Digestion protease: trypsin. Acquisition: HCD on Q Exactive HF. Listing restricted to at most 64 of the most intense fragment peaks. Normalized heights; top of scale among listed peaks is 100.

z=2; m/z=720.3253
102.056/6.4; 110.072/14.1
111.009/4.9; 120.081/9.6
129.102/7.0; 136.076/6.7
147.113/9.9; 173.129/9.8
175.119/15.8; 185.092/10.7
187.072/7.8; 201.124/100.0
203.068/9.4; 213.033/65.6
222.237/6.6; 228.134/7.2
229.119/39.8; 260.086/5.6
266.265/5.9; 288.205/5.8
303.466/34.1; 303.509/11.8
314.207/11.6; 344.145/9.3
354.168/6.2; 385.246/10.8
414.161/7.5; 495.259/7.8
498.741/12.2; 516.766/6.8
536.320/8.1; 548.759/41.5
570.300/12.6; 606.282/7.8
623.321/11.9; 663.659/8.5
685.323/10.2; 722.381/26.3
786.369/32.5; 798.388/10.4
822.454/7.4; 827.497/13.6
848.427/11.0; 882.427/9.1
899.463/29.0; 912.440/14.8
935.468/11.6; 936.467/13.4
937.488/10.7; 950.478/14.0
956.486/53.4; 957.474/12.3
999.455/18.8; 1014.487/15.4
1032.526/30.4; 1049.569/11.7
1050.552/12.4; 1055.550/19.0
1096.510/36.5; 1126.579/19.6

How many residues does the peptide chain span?
It contains 12 residues.

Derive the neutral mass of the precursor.
1438.636 Da, found by subtracting 1.00728 from the m/z and multiplying the difference by 2.

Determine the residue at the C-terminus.
Arginine (R)

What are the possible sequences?
DLDPSNDM(+15.99)TFLR
Posterior probability: 0.99

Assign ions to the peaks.
120.08 = F immonium, 175.12 = y1, 201.12 = a2, 229.12 = b2, 288.21 = y2, 344.15 = b3, 414.16 = int. DPSN, 536.32 = y4, 548.76 = y9(2+), 798.39 = y6, 848.43 = y7-CH4SO, 999.46 = y8, 1096.51 = y9
Looks chimeric with: TVLAVGPAAAADIDR/2 at m/z 720.40, with 314.21 = b3, 385.25 = b4, 899.46 = y9, 956.49 = y10, 1055.55 = y11